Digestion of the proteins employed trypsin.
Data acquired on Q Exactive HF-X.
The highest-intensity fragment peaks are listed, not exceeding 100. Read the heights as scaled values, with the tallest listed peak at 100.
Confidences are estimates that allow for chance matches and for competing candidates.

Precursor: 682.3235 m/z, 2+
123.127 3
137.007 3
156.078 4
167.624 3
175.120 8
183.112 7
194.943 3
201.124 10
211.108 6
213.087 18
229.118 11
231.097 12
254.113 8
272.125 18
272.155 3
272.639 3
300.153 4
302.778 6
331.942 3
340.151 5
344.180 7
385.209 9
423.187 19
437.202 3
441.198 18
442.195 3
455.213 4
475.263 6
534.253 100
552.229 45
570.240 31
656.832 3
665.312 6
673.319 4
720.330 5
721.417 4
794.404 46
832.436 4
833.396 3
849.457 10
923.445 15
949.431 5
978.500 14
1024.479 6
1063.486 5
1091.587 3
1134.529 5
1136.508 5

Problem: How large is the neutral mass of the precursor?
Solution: It comes to 1362.632 Da, via (m/z − 1.00728) × 2.

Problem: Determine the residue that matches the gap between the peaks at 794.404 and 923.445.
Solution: A residue mass of 129.043, that of glutamate (E), matches the observed gap of 129.041.

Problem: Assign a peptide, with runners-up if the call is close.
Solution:
- [Gln->pyro-Glu]-QVETELFPC[Methylthio]LR | 99%

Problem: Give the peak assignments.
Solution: y1 (175.120), a2 (183.112), internal VE-CO (201.124), b2 (211.108), internal ET-H2O (213.087), internal VE (229.118), internal ET (231.097), b3 (340.151), internal TEL (344.180), b4-H2O (423.187), y3 (437.202), b4 (441.198), y4 (534.253), b5-H2O (552.229), b5 (570.240), b6-H2O (665.312), precursor-H2O++ (673.319), y6 (794.404), y7 (923.445), y9-NH3 (1136.508)

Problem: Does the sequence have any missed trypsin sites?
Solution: None present.

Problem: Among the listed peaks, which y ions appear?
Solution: y1, y3, y4, y6 and y7.

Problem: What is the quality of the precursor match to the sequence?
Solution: The error is +0.9 ppm, given a calculated m/z of 682.3229.

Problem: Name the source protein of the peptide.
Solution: Aflatoxin B1 aldehyde reductase member 2 (AKR7A2, O43488), residues 206 to 216; it is shared, with other genes numbering 2.